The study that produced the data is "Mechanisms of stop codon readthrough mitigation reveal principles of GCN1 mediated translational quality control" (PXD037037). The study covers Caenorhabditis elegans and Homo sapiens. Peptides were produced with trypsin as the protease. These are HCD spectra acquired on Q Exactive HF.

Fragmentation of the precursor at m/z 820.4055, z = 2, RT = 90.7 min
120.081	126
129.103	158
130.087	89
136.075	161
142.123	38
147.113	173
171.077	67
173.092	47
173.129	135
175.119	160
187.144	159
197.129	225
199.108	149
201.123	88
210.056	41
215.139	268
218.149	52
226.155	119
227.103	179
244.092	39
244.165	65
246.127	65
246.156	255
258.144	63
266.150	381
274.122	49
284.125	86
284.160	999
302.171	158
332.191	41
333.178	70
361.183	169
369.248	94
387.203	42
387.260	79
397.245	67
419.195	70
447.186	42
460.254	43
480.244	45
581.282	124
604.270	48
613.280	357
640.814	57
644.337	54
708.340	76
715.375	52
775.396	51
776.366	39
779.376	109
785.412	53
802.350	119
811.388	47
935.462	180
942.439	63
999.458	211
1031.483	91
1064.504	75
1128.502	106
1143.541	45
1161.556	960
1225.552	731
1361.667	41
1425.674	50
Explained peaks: {"b3-18": 284.160, "y11-64": 1161.556, "y11": 1225.552, "y11^2": 613.280, "b2": 215.139, "b2-18": 197.129, "y9": 999.458, "y9-64": 935.462, "internal PE": 227.103, "y3": 361.183, "Y immonium": 136.075, "y1": 175.119, "a2": 187.144, "b3": 302.171, "internal PE-28": 199.108, "internal SL-28": 173.129, "y11-64^2": 581.282, "y7": 779.376, "y10": 1128.502, "internal SL": 201.123, "internal PEG": 284.125, "y6": 708.340, "y10-64": 1064.504, "internal ATM(+15.99)V": 419.195, "b4-18": 397.245, "y8": 942.439, "y6-64": 644.337, "y7-64": 715.375, "y13": 1425.674, "y11-18^2": 604.270, "p-18^2": 811.388, "internal AT": 173.092, "y4": 460.254, "internal PEGY": 447.186, "y13-64": 1361.667}
Possible identities:
1. ITSLPEGYATM(+15.99)VGER	0.99
Molecular formula: C70H114N18O25S | Calculated monoisotopic mass: 1638.7923 Da | Mass error: +2.5 ppm | Cleavages seen: 11 of 14 | Neutral mass: 1638.796 Da | Residues the ladder does not order: I1-T2, T10-M11, G13-E14